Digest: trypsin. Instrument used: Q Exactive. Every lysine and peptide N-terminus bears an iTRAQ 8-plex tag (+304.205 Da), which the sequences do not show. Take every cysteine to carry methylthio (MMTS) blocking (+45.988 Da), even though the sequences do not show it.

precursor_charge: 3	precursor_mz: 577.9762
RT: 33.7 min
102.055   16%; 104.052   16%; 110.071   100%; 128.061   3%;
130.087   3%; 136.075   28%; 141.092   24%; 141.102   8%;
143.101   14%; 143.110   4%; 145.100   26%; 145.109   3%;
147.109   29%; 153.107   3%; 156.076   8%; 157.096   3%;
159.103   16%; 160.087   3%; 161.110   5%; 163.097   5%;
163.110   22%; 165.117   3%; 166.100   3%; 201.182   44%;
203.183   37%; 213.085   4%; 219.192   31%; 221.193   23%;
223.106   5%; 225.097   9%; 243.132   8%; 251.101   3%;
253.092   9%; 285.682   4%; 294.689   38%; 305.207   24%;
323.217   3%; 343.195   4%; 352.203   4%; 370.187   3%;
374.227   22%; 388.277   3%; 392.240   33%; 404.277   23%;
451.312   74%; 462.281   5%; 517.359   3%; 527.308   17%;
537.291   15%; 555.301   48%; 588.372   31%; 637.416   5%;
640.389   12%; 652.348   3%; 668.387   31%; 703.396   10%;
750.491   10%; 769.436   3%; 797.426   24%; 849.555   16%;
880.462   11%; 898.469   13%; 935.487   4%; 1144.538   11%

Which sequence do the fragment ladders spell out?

Charge 3+ and m/z 577.9762 put the neutral mass of the precursor at 1730.907 Da.

In the y series, reading runs from the C-terminus and begins at water plus a proton (19.018):
y1 451.312: +432.294 = K(+304.21)
y2 588.372: +137.060 = H
y3 703.396: +115.024 = a mass that would fit D
y5 935.487: +232.091 = a gap that may be M + T (this step gives no order)
Spacing between the final y ion and MH+: 796.43 = an open gap

b ladder (N-terminus first), start = proton (1.007):
b1 392.240: +391.233 = S with the terminal +304.21
b2 555.301: +163.061 = Y
b3 668.387: +113.086 = L/I
b4 797.426: +129.039 = E
b5 898.469: +101.043 = T
b7 1144.538: +246.069 = a gap that may be C(+45.99) + P, or D + M (this step gives no order)
Spacing between the final b ion and MH+ minus water: 569.37 = a gap that may be H + K(+304.21) (this step gives no order)

Joining the ladders at b 898.469 and y 703.396: 131.06 = M

What the steps support is SYLETM[115.024]HK; they leave the rest open. Read L as L or I.

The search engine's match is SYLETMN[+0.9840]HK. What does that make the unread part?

115.024: N[+0.9840], 115.027 by calculation
Peptide mass: 1730.912 Da (calculated).

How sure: 99%
Assignments:
- 102.06: immonium E
- 104.05: immonium M
- 110.07: immonium H
- 136.08: immonium Y
- 225.10: int(N[+0.9840]H-CO)
- 243.13: int(LE)
- 253.09: int(N[+0.9840]H)
- 294.69: y2 2+
- 305.21: cleaved tag
- 352.20: y3 2+
- 392.24: b1
- 451.31: y1
- 527.31: a2
- 537.29: b2-H2O
- 555.30: b2
- 588.37: y2
- 640.39: a3
- 668.39: b3
- 703.40: y3
- 769.44: a4
- 797.43: b4
- 880.46: b5-H2O
- 898.47: b5
- 935.49: y5
- 1144.54: b7